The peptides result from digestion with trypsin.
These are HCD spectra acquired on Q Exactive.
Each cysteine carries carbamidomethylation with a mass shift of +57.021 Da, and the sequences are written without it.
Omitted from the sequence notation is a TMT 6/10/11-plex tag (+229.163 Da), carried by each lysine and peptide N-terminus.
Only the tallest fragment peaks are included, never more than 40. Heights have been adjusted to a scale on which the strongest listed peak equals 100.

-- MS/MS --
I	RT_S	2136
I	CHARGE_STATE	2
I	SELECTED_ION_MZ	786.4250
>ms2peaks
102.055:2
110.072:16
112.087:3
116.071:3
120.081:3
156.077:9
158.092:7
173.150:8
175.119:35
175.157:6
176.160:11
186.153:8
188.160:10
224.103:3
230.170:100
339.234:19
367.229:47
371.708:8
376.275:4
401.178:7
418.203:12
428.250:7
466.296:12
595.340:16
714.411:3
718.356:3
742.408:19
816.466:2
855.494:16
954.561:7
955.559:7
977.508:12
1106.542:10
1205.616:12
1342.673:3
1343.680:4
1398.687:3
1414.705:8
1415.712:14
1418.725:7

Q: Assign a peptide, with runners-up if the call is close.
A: HVEFLVAENER
Reliability: 99%

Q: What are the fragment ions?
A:
imm. E	102.055
imm. H	110.072
imm. R-NH3	112.087
imm. F	120.081
y1-NH3	158.092
y1	175.119
cleaved tag	230.170
a1	339.234
b1	367.229
y3-NH3	401.178
y3	418.203
b5^2	428.250
b2	466.296
b3	595.340
a4	714.411
b4	742.408
b5	855.494
b6	954.561
b6 isotope	955.559
y8	977.508
y9	1106.542
y10	1205.616

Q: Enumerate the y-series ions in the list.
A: y1, y3, y8, y9 and y10.

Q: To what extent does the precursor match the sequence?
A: Compared with the calculated m/z (786.4226), the error amounts to +3.1 ppm.